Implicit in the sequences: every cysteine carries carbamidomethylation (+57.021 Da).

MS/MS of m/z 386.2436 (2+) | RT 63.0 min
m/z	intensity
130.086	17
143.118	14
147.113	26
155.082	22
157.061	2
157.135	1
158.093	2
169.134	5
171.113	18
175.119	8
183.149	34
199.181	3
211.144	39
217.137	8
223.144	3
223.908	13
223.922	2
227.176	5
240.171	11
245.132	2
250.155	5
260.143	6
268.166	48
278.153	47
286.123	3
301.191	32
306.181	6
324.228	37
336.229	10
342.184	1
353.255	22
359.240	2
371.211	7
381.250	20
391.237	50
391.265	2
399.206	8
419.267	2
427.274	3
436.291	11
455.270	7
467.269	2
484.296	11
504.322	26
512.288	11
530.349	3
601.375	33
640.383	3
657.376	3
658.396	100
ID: IGPLLMK
Confidence: 0.99
Chemical formula: C36H66N8O8S
Monoisotopic mass: 770.4724 Da
Mass error: +0.3 ppm
Backbone bonds with an ion: 6 of 6
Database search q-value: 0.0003
Protein: PDZ domain-containing protein (KK1_021095, A0A151UC28)
Taxon: Cajanus cajan
Stretches of unproven order: none
Fragment matches: [(130.086, "y1-NH3"), (143.118, "a2"), (147.113, "y1"), (155.082, "GP internal"), (171.113, "b2"), (183.149, "PL-CO internal"), (199.181, "LL-CO internal"), (211.144, "PL internal"), (217.137, "LM-CO internal"), (227.176, "LL internal"), (240.171, "a3"), (245.132, "LM internal"), (250.155, "b3-H2O"), (260.143, "y2-H2O"), (268.166, "b3"), (278.153, "y2"), (301.191, "y5^2"), (324.228, "PLL internal"), (353.255, "a4"), (381.250, "b4"), (391.237, "y3"), (455.270, "PLLM internal"), (504.322, "y4"), (601.375, "y5"), (658.396, "y6")]

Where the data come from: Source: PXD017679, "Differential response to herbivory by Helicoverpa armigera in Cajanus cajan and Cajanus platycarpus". Organism(s): Cajanus cajan. Recorded for this sample: material: leaf. Cleaved with trypsin. Spectra from Q Exactive HF.